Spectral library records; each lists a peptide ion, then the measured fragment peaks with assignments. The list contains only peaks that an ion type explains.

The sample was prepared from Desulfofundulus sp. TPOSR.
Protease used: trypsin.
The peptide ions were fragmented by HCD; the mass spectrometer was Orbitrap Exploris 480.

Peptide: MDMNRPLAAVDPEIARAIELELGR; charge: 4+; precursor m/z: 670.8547
104.053, 222 [Imm-M]
219.081, 33 [a2]
227.104, 35 [int(PE)]
247.076, 93 [b2]
300.156, 22 [int(ELG)]
345.226, 43 [y3]
357.179, 25 [int(AAVD)]
429.703, 27 [b7 2+]
465.225, 40 [b8 2+]
489.617, 166 [y13 3+]
500.741, 43 [b9 2+]
564.334, 50 [y10 2+]
587.352, 40 [y5]
620.879, 118 [y11 2+]
685.394, 72 [y12 2+]
733.923, 999 [y13 2+]
768.435, 65 [y21 3+]
791.438, 222 [y14 2+]
812.119, 196 [y22 3+]
840.974, 68 [y15 2+]
841.469, 95 [y15 2+ iso1]
850.467, 252 [y23 3+]
858.408, 44 [b7]
876.491, 49 [y16 2+]
912.014, 61 [y17 2+]
929.439, 52 [b8]
1000.473, 114 [b9]
1099.553, 32 [b10]
1214.577, 76 [b11]
Reliability: 0.99

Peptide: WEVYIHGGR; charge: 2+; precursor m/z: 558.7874
102.056, 108 [Imm-E]
110.072, 256 [Imm-H]
136.076, 272 [Imm-Y]
159.092, 444 [Imm-W]
175.119, 281 [y1]
288.136, 218 [a2]
289.163, 160 [y3]
316.130, 592 [b2]
351.690, 87 [y6 2+]
401.224, 154 [y7 2+]
415.199, 220 [b3]
426.225, 435 [y4]
539.305, 378 [y5]
550.272, 666 [precursor-NH3 2+]
702.371, 999 [y6]
801.442, 798 [y7]
912.473, 86 [y8-H2O]
930.479, 425 [y8]
Reliability: 0.99